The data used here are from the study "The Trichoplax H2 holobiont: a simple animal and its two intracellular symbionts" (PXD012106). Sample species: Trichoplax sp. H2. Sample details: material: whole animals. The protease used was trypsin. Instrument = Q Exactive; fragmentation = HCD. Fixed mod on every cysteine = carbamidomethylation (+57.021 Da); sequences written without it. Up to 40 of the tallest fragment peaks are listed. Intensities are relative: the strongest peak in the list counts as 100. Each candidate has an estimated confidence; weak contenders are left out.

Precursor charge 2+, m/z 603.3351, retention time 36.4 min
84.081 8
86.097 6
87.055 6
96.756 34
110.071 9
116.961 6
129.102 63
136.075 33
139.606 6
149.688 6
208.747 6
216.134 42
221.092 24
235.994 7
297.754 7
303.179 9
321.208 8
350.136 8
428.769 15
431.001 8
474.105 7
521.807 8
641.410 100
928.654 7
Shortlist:
1. YGESKPLKGAR: 99%
Mods: none
Precursor mass error: -0.6 ppm
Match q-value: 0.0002
Observed mass: 1204.656 Da
Identified fragments:
mz,ion
303.179,y3
641.410,y6
321.208,y6²⁺
428.769,y8²⁺
521.807,y10²⁺
221.092,b2
350.136,b3
216.134,SK internal
84.081,imm K-NH3
86.097,imm L/I
136.075,imm Y